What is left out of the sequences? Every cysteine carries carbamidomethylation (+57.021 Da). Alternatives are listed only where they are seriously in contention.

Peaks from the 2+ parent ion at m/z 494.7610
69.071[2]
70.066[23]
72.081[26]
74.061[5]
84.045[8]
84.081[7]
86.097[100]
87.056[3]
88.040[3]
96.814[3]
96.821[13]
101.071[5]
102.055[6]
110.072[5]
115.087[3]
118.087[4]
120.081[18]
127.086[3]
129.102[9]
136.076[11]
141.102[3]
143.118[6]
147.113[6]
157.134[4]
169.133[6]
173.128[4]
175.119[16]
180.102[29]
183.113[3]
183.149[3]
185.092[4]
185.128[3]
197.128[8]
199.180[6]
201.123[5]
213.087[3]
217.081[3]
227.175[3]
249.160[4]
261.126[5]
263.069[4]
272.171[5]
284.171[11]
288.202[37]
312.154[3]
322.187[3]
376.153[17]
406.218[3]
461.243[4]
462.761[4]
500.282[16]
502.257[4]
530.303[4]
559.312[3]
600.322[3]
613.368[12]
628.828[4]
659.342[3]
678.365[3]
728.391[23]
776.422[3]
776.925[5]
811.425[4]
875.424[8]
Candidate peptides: {"IM(+15.99)DLPDLR": "99%"}
Precursor mass error: +1.5 ppm; Cleavages seen: 6 of 7; Precursor neutral mass: 987.507 Da; Order not fixed by the main ion series: P5-D6
Matched peaks:
175.119,y1 +R
288.202,y2 +L
500.282,y4 +PD
613.368,y5 +L
728.391,y6 +D
875.424,y7 +M(+15.99)
261.126,b2 +IM(+15.99)
376.153,b3 +D
811.425,y7-CH4SO
197.128,b2-CH4SO
312.154,b3-CH4SO
462.761,p-CH4SO++
185.092,int PD-CO
213.087,int PD
263.069,int M(+15.99)D
70.066,imm. P
86.097,imm. L/I
88.040,imm. D

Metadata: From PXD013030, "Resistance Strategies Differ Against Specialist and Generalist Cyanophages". Proteins were subjected to digestion with trypsin. Instrument: Q Exactive, HCD.